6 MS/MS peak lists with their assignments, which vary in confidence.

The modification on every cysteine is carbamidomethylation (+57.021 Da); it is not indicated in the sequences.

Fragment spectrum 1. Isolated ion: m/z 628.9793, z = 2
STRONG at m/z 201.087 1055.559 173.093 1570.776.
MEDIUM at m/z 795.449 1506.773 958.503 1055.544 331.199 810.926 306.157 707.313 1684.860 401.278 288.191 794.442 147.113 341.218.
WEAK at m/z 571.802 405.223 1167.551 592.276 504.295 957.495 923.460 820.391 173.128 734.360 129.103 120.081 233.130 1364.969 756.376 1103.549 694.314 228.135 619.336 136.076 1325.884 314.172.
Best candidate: no confident match

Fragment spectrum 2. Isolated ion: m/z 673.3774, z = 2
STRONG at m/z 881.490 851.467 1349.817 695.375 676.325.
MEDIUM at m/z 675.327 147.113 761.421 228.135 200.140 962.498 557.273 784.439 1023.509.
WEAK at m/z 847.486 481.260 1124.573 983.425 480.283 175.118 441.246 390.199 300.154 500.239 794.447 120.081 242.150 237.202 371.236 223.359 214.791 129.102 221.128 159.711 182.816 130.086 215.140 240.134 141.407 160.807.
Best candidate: no reliable match

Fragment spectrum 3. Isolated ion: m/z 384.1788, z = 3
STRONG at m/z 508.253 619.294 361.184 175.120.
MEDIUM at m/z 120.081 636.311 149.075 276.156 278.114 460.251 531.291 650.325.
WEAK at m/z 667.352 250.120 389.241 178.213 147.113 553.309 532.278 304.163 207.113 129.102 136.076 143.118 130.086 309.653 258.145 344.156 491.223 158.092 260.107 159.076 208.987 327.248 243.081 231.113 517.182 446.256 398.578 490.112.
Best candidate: unknown

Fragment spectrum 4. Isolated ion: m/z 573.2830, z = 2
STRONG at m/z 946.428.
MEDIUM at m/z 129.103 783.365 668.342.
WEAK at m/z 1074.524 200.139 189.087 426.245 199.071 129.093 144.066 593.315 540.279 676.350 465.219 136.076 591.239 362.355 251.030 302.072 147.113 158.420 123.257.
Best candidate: AKYDQTTYR 0.95
Explained intensity: 65%
Peaks accounted for: 540.279 is y4 | 668.342 is y5 | 783.365 is y6 | 946.428 is y7 | 1074.524 is y8 | 200.139 is b2 | 136.076 is Imm-Y

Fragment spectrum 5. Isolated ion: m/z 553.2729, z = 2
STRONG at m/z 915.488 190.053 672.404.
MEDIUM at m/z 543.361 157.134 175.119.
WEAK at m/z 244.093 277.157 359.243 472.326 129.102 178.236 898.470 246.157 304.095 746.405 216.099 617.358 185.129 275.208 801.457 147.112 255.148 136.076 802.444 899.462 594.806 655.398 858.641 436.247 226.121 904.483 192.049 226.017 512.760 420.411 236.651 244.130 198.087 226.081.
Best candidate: unidentified

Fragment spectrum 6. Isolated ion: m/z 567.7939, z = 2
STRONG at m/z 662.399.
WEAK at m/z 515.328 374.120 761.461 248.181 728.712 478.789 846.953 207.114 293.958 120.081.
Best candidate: [Gln->pyro-Glu]-QMMVFNLIR 0.90
Explained intensity: 77%
Peaks accounted for: 515.328 is y4 | 662.399 is y5 | 761.461 is y6 | 374.120 is b3 | 120.081 is Imm-F

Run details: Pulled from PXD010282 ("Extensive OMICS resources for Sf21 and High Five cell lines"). Species in the dataset: Spodoptera frugiperda and Trichoplusia ni. Peptides were generated by digestion with trypsin. Fragment m/z values are singly charged equivalents where a charge could be assigned, and as recorded otherwise.